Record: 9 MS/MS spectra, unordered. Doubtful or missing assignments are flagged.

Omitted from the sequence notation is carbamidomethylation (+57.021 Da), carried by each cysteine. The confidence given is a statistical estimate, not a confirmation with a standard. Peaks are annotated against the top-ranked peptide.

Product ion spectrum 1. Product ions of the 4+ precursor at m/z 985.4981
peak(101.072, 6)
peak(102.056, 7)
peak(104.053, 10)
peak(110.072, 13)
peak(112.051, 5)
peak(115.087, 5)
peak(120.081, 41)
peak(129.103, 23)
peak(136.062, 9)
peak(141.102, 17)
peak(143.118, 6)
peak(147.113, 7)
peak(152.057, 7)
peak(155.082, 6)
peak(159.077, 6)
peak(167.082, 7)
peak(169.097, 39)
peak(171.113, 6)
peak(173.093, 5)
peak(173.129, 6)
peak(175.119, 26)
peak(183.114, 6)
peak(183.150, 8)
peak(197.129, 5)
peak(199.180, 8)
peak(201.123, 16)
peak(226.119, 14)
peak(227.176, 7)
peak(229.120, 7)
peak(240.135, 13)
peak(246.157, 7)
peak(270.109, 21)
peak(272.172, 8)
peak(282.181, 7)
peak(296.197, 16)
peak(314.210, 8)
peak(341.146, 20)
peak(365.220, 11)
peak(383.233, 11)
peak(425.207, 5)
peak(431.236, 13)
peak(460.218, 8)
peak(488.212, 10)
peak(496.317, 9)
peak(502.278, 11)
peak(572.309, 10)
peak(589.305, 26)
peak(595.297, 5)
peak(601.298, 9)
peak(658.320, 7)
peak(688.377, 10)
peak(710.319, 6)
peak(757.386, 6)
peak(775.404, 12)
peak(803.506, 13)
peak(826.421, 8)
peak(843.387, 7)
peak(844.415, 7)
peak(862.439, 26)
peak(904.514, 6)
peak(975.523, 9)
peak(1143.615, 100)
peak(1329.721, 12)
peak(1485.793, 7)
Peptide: not identified

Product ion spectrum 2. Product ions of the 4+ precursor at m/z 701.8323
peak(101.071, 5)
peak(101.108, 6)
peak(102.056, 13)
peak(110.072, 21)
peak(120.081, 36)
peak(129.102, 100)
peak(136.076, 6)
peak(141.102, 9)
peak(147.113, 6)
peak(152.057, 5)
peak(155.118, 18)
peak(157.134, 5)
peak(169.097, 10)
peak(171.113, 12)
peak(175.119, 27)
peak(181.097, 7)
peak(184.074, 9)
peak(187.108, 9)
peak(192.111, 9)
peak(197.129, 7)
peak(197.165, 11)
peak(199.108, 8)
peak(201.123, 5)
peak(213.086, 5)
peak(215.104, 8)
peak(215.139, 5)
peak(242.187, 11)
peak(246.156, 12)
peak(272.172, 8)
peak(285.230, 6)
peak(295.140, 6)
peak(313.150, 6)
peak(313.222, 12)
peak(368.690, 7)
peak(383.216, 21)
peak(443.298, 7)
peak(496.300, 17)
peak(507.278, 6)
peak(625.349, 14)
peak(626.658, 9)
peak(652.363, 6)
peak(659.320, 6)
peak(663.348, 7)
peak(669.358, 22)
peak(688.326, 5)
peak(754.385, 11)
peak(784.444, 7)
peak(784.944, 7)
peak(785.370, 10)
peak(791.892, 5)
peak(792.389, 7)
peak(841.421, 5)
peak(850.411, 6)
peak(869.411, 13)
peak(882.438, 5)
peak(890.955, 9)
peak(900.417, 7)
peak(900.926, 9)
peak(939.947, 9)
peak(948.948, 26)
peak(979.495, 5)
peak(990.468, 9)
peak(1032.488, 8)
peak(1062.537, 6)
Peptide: none found

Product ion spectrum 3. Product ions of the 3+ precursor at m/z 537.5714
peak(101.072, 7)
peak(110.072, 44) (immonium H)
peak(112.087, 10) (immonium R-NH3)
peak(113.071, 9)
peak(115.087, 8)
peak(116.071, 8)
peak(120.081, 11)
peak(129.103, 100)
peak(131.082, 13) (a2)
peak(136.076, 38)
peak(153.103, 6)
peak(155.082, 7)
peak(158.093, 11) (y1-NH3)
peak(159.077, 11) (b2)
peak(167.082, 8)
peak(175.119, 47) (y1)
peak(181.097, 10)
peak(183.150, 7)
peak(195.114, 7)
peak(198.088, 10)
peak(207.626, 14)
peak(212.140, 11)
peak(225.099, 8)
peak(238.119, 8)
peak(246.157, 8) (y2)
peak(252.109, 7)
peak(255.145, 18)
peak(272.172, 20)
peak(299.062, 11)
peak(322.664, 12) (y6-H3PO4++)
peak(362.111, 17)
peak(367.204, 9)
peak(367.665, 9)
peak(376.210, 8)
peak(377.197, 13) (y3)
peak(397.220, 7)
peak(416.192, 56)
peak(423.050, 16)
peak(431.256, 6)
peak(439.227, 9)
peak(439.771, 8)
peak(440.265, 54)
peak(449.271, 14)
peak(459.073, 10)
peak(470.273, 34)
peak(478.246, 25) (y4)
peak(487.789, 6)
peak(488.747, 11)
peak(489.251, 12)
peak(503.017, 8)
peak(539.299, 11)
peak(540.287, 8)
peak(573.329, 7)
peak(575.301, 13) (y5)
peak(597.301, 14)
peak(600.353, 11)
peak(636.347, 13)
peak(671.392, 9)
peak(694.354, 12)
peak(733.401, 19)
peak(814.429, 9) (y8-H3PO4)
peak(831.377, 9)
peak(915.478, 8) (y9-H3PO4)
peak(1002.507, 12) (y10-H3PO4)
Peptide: ASTNHSTGLS[Phospho]PTMAR (98%)
Chemical formula: C61H104N21O26PS
Calculated mass: 1609.6920 Da

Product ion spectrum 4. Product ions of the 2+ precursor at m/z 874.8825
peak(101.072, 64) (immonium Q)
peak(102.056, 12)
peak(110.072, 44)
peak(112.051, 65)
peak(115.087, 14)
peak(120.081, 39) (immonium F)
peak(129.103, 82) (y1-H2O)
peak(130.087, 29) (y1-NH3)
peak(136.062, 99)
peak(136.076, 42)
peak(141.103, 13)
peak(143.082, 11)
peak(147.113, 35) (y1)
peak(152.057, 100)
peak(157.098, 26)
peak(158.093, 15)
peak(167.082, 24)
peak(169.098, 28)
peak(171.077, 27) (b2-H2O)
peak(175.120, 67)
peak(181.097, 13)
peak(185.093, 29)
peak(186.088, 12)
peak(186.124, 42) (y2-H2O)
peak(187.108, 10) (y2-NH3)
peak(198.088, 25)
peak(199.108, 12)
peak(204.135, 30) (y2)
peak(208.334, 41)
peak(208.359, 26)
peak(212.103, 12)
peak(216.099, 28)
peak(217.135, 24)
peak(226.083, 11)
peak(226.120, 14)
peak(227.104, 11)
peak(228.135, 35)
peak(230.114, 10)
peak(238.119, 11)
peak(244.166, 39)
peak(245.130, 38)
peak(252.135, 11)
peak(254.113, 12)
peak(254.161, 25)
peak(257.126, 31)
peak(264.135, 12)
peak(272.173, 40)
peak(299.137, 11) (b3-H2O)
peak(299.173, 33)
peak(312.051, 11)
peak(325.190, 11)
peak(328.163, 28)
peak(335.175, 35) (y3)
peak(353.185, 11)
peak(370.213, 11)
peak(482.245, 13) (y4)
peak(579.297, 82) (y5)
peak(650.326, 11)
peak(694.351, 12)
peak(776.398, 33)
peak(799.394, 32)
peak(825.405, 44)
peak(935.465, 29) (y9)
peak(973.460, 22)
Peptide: TSQS[Phospho]TAASPTSAPFMGK (25%) or TS[Phospho]QSTAASPTSAPFMGK (25%) or TSQSTAAS[Phospho]PTSAPFMGK (25%) or TSQST[Phospho]AASPTSAPFMGK (10%)
Positional isomers that this scan does not fully resolve.

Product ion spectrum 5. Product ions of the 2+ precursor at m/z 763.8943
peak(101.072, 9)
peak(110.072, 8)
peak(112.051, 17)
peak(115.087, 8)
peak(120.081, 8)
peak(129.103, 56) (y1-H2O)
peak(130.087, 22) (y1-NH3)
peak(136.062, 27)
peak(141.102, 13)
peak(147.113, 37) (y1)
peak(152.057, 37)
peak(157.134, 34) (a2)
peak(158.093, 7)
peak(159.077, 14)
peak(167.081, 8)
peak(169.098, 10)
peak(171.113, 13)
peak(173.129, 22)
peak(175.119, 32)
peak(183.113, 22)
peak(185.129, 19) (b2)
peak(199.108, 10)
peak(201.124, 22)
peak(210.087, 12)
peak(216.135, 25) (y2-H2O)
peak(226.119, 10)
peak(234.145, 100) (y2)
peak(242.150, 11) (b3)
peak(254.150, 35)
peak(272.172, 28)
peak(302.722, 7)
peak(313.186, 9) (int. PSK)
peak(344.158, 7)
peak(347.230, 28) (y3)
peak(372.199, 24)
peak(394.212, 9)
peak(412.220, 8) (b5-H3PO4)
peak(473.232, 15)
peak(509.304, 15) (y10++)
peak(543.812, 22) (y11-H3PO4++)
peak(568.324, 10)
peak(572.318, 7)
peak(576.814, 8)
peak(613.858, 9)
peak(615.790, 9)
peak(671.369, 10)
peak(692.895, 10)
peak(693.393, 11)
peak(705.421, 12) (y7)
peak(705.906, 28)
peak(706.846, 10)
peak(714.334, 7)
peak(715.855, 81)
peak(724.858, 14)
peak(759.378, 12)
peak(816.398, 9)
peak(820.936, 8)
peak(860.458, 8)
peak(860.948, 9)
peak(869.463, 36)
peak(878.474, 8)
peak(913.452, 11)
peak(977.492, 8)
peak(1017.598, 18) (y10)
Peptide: ALGTS[Phospho]PSKATSVISK (95%)
Chemical formula: C62H112N17O25P
Calculated mass: 1525.7753 Da

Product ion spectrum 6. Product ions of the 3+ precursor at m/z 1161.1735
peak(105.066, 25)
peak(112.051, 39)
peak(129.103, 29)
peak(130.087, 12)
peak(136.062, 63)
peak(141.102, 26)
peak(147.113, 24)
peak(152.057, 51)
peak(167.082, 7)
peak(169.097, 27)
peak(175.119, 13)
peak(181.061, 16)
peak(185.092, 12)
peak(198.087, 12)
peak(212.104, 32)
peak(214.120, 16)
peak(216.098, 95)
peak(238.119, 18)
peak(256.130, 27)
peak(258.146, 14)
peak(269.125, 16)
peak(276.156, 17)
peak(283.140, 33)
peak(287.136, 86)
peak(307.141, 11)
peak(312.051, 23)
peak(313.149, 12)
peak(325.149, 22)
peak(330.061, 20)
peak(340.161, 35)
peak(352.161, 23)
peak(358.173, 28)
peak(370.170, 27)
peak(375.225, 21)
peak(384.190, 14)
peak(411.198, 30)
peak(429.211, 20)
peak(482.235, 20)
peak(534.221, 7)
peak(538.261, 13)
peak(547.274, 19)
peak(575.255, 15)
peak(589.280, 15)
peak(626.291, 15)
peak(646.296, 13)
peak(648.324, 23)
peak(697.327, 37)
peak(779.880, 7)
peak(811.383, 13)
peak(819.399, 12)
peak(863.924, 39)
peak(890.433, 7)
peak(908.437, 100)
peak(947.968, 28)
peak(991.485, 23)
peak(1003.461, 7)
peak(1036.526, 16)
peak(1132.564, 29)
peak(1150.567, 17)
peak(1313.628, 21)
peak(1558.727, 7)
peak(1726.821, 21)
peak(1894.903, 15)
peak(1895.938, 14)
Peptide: unassigned

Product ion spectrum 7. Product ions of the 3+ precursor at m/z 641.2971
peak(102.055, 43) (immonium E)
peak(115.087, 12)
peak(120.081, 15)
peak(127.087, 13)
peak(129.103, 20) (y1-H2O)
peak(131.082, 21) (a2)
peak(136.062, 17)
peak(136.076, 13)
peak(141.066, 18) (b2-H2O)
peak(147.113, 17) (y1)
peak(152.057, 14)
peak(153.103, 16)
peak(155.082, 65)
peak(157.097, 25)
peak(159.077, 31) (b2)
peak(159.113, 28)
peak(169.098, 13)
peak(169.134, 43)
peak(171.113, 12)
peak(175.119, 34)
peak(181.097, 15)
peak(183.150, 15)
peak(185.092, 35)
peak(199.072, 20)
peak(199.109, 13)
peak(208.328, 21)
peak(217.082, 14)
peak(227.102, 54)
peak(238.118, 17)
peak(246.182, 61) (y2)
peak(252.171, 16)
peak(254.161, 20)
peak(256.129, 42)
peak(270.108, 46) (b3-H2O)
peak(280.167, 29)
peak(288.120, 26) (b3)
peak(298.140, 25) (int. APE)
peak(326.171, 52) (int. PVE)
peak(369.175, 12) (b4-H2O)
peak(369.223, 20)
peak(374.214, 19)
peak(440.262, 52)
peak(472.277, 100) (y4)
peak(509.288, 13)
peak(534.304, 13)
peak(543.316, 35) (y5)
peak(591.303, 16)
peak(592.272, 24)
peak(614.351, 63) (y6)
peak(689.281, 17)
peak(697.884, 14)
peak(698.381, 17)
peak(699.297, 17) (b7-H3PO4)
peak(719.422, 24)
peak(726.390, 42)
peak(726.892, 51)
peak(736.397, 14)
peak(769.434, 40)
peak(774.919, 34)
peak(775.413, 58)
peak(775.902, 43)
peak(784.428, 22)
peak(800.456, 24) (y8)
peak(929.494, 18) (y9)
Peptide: ASEVDNT[Phospho]PVESVAAPEVK (95%)
Chemical formula: C78H129N20O34P
Calculated mass: 1920.8718 Da

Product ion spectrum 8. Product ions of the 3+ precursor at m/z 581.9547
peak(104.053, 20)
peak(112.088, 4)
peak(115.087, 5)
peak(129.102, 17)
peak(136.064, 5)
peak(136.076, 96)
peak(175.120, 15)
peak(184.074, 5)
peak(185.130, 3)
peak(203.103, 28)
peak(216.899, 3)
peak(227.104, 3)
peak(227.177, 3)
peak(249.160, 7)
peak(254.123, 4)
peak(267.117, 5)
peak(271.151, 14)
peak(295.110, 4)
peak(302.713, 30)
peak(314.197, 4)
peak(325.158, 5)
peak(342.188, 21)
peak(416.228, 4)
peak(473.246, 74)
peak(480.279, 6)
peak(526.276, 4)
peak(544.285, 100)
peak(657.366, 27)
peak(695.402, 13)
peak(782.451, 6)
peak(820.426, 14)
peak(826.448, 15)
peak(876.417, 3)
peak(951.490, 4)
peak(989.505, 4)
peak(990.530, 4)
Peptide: unknown

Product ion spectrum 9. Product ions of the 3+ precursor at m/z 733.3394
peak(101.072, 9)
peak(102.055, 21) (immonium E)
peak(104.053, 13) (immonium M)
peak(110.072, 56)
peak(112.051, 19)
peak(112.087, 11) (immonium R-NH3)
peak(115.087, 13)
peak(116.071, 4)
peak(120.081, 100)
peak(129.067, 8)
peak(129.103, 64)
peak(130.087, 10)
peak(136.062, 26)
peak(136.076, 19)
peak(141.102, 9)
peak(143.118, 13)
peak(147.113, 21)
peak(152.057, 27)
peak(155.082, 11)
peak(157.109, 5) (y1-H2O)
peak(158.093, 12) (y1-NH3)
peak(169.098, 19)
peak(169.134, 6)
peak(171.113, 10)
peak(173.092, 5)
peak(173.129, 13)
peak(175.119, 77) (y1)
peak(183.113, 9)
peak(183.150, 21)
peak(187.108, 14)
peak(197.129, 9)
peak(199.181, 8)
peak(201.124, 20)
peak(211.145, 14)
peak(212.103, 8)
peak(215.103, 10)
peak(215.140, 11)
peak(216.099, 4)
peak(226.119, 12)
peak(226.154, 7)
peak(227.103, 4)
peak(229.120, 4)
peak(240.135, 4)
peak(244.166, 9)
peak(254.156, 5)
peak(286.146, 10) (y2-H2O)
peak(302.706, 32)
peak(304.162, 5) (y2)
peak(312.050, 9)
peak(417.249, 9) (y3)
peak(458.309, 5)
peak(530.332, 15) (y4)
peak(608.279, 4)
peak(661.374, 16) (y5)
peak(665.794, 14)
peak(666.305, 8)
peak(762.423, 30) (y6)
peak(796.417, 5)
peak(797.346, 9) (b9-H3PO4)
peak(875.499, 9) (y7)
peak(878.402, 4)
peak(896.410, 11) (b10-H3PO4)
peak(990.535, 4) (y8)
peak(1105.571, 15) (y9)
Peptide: DGSVS[Phospho]PTGNVVDDLTMLLER (80%) or DGS[Phospho]VSPTGNVVDDLTMLLER (10%)
Positional isomers that this scan does not fully resolve.

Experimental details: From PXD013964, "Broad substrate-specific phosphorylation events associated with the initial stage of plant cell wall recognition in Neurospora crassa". The sample was obtained from Neurospora crassa. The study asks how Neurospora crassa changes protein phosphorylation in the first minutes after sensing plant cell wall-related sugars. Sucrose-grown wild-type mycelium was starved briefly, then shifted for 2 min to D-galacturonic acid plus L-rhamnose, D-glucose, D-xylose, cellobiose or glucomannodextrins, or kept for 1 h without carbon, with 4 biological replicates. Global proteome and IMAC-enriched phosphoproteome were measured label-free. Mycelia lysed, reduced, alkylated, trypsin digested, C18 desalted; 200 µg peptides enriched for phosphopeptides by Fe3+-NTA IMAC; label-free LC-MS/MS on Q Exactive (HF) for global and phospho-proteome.